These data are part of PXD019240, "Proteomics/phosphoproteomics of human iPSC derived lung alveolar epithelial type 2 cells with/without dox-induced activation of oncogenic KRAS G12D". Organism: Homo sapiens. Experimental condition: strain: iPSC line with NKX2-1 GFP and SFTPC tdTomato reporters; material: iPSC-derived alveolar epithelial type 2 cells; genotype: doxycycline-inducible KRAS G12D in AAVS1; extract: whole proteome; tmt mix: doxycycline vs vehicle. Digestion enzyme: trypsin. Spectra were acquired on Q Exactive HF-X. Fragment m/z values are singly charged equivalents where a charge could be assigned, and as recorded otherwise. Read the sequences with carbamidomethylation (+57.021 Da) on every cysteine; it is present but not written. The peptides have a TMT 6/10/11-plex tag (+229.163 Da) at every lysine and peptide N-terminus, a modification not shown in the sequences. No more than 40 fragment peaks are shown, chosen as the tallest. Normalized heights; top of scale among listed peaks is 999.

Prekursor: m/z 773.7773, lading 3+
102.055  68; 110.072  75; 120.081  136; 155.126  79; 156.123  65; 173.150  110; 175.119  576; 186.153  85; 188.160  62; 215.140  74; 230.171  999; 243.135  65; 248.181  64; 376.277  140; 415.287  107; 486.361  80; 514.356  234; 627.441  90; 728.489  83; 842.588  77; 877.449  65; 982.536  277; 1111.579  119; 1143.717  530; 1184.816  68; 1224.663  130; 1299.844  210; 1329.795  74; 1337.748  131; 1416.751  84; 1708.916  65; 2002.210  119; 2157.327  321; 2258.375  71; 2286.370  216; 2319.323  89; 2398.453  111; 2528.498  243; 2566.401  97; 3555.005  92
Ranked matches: {"ALKAVSDWIDEQEK": "90%"}
Calculated mass: 2318.3090 Da
Precursor error: +0.4 ppm
Bonds covered: 5 of 13
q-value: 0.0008
Protein match: Interleukin enhancer-binding factor 3 (ILF3, Q12906)
Location: 41-54
Taxon: Homo sapiens
Observed mass: 2318.310 Da
Residues whose order the peaks leave open: A1-A4, V5-D7, D10-E13
Fragment assignments: 376.277 y(1), 877.449 y(5), 842.588 b(4), 1143.717 b(7), 1329.795 b(8), 2319.323 precursor, 102.055 immonium E, 230.171 intact tag